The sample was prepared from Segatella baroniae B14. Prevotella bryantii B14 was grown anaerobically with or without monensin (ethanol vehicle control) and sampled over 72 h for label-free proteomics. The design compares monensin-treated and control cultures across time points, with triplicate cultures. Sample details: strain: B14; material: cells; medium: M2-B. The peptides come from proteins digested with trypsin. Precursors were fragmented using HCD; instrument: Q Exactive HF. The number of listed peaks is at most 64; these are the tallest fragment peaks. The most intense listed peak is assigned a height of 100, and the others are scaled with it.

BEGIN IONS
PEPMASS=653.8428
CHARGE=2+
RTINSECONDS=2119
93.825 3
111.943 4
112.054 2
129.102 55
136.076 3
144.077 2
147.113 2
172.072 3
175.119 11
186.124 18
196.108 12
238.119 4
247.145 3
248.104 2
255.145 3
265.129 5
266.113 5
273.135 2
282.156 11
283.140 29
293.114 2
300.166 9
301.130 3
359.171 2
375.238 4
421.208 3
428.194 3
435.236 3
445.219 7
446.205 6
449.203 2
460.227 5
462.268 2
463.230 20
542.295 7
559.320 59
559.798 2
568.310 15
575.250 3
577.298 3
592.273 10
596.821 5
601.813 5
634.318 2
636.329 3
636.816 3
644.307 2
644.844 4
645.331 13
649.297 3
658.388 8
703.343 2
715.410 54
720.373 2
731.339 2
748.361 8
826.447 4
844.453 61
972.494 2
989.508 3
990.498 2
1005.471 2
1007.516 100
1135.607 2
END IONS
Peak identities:
m/z 136.076: Y immonium
m/z 144.077: a2
m/z 172.072: b2
m/z 175.119: y1
m/z 186.124: GK internal
m/z 282.156: b3-H2O
m/z 283.140: b3-NH3
m/z 293.114: YE internal
m/z 300.166: b3
m/z 375.238: y3
m/z 421.208: KYE internal
m/z 435.236: a4
m/z 445.219: b4-H2O
m/z 446.205: b4-NH3
m/z 449.203: YEGV internal
m/z 462.268: y4
m/z 463.230: b4
m/z 542.295: y5-NH3
m/z 559.320: y5
m/z 559.798: y10-NH3 2+
m/z 568.310: y10 2+
m/z 575.250: b5-NH3
m/z 592.273: b5
m/z 596.821: y11 2+
m/z 645.331: prec-NH3 2+
m/z 649.297: b6
m/z 658.388: y6
m/z 715.410: y7
m/z 720.373: a7
m/z 731.339: b7-NH3
m/z 748.361: b7
m/z 826.447: y8-H2O
m/z 844.453: y8
m/z 989.508: y9-H2O
m/z 990.498: y9-NH3
m/z 1007.516: y9
m/z 1135.607: y10
Potential peptides:
1) NGKYEGVPSTVR	confident
Mass error: +2.5 ppm; Share of listed intensity explained: 78%; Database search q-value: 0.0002; Source protein: Outer membrane protein (PBR_0732, D8DT53); Stretches of unproven order: T10-V11